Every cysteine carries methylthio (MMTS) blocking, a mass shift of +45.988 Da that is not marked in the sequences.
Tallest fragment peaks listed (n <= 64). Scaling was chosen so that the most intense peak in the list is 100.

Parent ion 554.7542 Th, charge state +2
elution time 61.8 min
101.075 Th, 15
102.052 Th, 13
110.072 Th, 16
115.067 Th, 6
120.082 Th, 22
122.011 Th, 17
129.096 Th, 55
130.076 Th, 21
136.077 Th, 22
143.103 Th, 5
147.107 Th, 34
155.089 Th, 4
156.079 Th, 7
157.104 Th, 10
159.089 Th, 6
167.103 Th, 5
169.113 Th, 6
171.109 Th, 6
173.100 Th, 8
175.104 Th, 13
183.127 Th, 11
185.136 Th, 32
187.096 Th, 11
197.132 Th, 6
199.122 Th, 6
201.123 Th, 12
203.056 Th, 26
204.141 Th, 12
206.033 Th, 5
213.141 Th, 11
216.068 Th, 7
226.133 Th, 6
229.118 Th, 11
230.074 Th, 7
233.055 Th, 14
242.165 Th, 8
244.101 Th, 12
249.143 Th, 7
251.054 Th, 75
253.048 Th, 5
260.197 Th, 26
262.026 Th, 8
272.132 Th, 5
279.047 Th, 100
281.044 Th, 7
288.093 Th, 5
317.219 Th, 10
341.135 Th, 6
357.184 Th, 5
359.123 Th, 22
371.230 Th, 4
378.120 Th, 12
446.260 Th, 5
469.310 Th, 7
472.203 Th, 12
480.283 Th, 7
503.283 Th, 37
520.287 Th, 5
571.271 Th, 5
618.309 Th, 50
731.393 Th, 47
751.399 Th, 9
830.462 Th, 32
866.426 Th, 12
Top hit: CEVIDGGELK (confident)
Modifications: only the fixed ones | Error: -0.2 ppm | Share of listed intensity explained: 42% | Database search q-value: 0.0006 | Neutral mass: 1107.494 Da
Fragment annotation: 122.011 a1, 201.123 internal EV-CO, 229.118 internal EV, 251.054 a2, 260.197 y2, 279.047 b2, 371.230 y3-H2O, 378.120 b3, 446.260 y4, 503.283 y5, 618.309 y6, 731.393 y7, 830.462 y8

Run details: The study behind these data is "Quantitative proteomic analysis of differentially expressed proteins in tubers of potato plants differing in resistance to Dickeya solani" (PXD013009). The sample was taken from Solanum tuberosum. Recorded for this sample: material: tuber tissue. The proteins underwent trypsin digestion. Spectrometer: Q Exactive.